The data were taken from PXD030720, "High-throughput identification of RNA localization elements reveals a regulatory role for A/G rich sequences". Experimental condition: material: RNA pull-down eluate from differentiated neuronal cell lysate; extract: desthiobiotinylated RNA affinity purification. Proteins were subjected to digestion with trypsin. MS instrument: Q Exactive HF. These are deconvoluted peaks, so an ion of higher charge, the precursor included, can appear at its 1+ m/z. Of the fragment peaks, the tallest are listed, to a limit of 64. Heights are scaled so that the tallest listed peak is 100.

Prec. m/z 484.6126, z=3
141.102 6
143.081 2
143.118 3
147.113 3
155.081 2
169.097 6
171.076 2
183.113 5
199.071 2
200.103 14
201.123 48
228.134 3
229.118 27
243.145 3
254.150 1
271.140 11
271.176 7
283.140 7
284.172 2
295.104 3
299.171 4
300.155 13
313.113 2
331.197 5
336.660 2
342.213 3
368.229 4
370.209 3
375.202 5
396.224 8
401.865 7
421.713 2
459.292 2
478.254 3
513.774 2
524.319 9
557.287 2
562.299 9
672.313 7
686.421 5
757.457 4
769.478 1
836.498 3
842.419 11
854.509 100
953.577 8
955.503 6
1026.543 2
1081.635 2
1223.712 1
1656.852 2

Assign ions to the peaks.
y1+ +K: 147.113
y3+ +PS: 331.197
y4+ +K: 459.292
y6+ +NL: 686.421
y7+ +A: 757.457
y8+ +P: 854.509
y9+ +V: 953.577
y11+ +GA: 1081.635
y13+ +AA: 1223.712
b2+ +DL: 229.118
b3+ +A: 300.155
y8-H2O+: 836.498
a2+: 201.123
int(PA-CO): 141.102
int(AA): 143.081
int(PA): 169.097
int(AAG): 200.103
int(NL): 228.134
int(AAGA): 271.140
int(PAN): 283.140
int(ANL): 299.171
int(PANL): 396.224
int(PANLK): 524.319

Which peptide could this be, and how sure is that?
DLAAGAVPANLKPSK
Confidence: 99%

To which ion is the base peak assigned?
The peak at m/z 854.509 comes from y8+, that is, the last 8 residues (PANLKPSK), charge 1+.

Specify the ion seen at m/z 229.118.
m/z 229.118 = b2+; the first 2 residues (DL), charge 1+.